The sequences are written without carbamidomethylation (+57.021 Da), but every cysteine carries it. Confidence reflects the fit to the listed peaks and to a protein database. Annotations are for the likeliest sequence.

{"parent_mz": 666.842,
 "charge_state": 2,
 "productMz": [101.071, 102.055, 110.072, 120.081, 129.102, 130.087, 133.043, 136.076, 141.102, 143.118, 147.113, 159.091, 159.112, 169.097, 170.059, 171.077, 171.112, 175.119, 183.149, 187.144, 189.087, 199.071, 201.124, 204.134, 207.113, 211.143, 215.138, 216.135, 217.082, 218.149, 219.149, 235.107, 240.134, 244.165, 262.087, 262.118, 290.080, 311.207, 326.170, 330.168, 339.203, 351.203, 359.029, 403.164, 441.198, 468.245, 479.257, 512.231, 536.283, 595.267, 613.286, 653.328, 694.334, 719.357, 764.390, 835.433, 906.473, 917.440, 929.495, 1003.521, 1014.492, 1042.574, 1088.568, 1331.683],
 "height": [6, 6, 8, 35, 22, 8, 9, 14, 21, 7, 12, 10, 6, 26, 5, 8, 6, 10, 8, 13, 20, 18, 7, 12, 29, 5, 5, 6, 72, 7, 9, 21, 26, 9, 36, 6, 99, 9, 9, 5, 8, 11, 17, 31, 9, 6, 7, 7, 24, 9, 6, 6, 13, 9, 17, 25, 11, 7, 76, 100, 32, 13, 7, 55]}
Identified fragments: -
Match: unidentified
Neutral mass: 1331.669 Da

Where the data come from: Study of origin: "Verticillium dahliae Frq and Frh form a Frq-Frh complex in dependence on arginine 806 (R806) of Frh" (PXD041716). Sample organism: Verticillium dahliae JR2. Conditions of this sample: strain: JR2; material: mycelium; medium: simulated xylem medium; time: 2 days; extract: GFP pull-down eluate. Proteolysis was carried out with trypsin. The instrument in this experiment was Q Exactive HF. Fragments with a clear isotope pattern were recalculated as singly charged ions.